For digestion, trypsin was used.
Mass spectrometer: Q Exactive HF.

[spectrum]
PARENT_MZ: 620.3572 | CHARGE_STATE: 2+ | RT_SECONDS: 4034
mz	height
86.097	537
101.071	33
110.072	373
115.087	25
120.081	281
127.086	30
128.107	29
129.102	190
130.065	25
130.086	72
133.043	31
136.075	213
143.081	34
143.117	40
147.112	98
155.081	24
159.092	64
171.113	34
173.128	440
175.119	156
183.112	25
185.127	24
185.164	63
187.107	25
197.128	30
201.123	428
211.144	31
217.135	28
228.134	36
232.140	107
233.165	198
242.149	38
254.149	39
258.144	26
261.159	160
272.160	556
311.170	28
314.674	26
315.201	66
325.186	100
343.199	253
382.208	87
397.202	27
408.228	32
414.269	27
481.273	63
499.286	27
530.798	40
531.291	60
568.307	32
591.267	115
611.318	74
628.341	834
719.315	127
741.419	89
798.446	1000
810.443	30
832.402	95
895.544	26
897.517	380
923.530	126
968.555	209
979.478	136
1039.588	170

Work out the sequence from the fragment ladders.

A precursor at m/z 620.3572 with charge 2+ means a neutral mass of 1238.700 Da.

y series, C-terminal residue first, counted from water plus a proton (19.018):
y1 175.119: +156.101 = R
y2 232.140: +57.021 = G
y? 531.291: +299.151 = a gap that could be L/I + W
y? 628.341: +97.050 = P
y? 741.419: +113.078 = L/I
y? 798.446: +57.027 = G
y? 897.517: +99.071 = V
y? 968.555: +71.038 = A
y? 1039.588: +71.033 = A
Difference between MH+ and the last y ion: 200.12 = a gap that could be L/I + S, or T + V

Starting from a proton (1.007), the b series reads from the N-terminus:
b2 201.123: +200.116 = a gap that could be L/I + S, or T + V
b3 272.160: +71.037 = A
b4 343.199: +71.039 = A
b? 499.286: +156.087 = a gap that could be R, or G + V

From these steps alone: <200.116>AAVGLP<299.151>GR. L is written for L/I.

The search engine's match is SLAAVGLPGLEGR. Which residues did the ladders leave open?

SL accounts for the 200.116 gap (calc. 200.116).
GLE accounts for the 299.151 gap (calc. 299.148).
The whole peptide comes to 1238.698 Da, against 1238.700 measured.

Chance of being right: 0.99
Assignments:
| m/z | ion |
|---|---|
| 86.10 | immonium L/I |
| 115.09 | AA-28 internal |
| 127.09 | PG-28 internal |
| 143.08 | AA internal |
| 143.12 | AV-28 internal |
| 155.08 | PG internal |
| 171.11 | AV internal |
| 173.13 | a(2) |
| 175.12 | y(1) |
| 183.11 | b(2)-18 |
| 185.13 | LA internal |
| 201.12 | b(2) |
| 211.14 | LP internal |
| 228.13 | AVG internal |
| 232.14 | y(2) |
| 242.15 | AAV internal |
| 254.15 | b(3)-18 |
| 272.16 | b(3) |
| 314.67 | y(6)^2 |
| 315.20 | a(4) |
| 325.19 | b(4)-18 |
| 343.20 | b(4) |
| 481.27 | b(6)-18 |
| 499.29 | b(6) |
| 531.29 | y(5) |
| 611.32 | y(6)-17 |
| 628.34 | y(6) |
| 741.42 | y(7) |
| 798.45 | y(8) |
| 897.52 | y(9) |
| 968.56 | y(10) |
| 1039.59 | y(11) |